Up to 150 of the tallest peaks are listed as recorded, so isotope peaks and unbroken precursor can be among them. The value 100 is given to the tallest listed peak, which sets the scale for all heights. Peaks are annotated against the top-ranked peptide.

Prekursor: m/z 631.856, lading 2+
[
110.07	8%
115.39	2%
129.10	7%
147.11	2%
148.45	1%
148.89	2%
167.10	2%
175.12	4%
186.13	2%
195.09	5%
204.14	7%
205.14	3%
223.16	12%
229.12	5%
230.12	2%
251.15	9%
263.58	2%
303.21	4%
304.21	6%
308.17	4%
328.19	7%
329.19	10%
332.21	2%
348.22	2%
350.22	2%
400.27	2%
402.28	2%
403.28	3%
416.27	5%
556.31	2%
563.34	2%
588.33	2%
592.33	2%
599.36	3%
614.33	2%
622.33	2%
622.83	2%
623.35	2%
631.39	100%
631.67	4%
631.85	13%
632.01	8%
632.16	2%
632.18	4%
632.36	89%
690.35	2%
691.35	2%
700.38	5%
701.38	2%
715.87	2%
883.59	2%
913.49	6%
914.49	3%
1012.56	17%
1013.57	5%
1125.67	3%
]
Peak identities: 175.12 y1 +R; 700.38 y7; 913.49 y9 +NV; 1012.56 y10 +V; 1125.67 y11 +I; 251.15 b2 +HI; 350.22 b3 +V; 563.34 b5 +NV; 332.21 b3-H2O; 223.16 a2; 623.35 prec-NH3++; 110.07 immonium H; 701.38 y7 iso1; 914.49 y9 iso1
Sequence: HIVNVGSVGQPR
Confidence in the match: probable
Mods: none
Molecular formula: C54H91N19O16
Calculated monoisotopic mass: 1261.6891 Da
Explained intensity: 19%
Bond coverage: 5 of 11
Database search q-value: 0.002
From protein: Metallophosphoesterase (C3Y92_02855, A0A4P6HIL5)
Precursor neutral mass: 1261.697 Da
Order not fixed by the main ion series: N4-V5, G6-P11

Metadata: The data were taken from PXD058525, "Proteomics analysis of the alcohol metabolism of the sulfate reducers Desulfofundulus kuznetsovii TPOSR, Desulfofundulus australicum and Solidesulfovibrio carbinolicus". Sample conditions: material: cells; genotype: wild type; treatment: electron donor: ethanol; dose: 20 mM; medium: sulfate basal medium with cobalt and vitamin B12; time: mid-exponential phase. Digestion was done with trypsin. For these measurements the instrument was Orbitrap Exploris 480 and fragmentation was done by HCD.